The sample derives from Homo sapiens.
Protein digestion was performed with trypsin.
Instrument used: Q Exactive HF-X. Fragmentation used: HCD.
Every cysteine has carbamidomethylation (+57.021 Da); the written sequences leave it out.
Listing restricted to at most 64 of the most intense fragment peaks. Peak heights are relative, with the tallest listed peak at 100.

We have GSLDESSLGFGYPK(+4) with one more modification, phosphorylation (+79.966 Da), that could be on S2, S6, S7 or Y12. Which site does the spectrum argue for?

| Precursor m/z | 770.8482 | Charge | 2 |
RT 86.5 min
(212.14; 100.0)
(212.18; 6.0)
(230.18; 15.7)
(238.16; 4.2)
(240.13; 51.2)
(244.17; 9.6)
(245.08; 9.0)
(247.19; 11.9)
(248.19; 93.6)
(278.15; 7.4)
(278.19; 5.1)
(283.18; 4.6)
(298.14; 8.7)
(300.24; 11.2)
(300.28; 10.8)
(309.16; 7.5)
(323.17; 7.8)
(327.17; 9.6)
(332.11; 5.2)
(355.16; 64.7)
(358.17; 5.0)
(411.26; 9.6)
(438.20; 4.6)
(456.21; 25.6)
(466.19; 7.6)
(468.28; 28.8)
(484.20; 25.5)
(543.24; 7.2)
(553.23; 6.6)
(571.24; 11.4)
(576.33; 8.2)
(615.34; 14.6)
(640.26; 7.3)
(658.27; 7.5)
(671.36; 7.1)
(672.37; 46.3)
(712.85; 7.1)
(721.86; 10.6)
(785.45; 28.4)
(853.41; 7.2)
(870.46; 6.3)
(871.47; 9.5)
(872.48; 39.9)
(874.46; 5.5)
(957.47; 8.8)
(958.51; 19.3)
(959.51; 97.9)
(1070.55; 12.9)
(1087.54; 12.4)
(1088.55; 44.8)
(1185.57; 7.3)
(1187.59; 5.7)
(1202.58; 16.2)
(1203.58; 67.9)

GS(ph)LDESSLGFGYPK(+4), modified at S2. Ion(s) y9 at 959.51, y10 at 1088.55 and y11 at 1203.58: match for S2, no match for S6. Compatible with y9 at 959.51, y10 at 1088.55 and y11 at 1203.58: S2. Not compatible: S7. S2, not Y12, is consistent with y6 at 672.37, y9 at 959.51 and y11 at 1203.58.

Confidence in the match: high
Fragment assignments: y2-H2O at 230.18, b3-H3PO4 at 240.13, internal DE at 245.08, y2 at 248.19, b4-H3PO4 at 355.16, y3 at 411.26, y4 at 468.28, b5-H3PO4 at 484.20, b6-H3PO4 at 571.24, y5 at 615.34, b7-H3PO4 at 658.27, y6 at 672.37, prec-H3PO4^2 at 721.86, y7 at 785.45, y8 at 872.48, y9 at 959.51, y10-H2O at 1070.55, y10 at 1088.55, y11-H2O at 1185.57, y11 at 1203.58